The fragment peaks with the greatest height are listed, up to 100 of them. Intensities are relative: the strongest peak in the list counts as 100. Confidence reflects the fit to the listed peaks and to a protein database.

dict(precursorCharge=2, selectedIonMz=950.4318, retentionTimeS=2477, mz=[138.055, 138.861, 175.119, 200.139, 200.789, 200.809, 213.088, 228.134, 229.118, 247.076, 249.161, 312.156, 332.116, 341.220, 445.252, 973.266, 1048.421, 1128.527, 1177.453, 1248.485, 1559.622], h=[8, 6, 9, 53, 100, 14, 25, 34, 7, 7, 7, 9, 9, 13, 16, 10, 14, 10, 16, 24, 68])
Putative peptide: NILPDVAEEDDEDGNVR
Match confidence: 0.90
Modifications: none
Precursor error: -0.2 ppm
Bonds covered: 7 of 16
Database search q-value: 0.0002
Neutral mass: 1898.849 Da
Fragment matches: 175.119 y1, 200.139 a2, 213.088 internal PD, 228.134 b2, 312.156 internal PDV, 341.220 b3, 445.252 y4, 1048.421 y9, 1177.453 y10, 1248.485 y11, 1559.622 y14

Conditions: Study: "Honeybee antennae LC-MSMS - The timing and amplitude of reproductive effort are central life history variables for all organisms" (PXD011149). Species: Apis mellifera. Peptides were produced with trypsin as the protease. MS used: Q Exactive.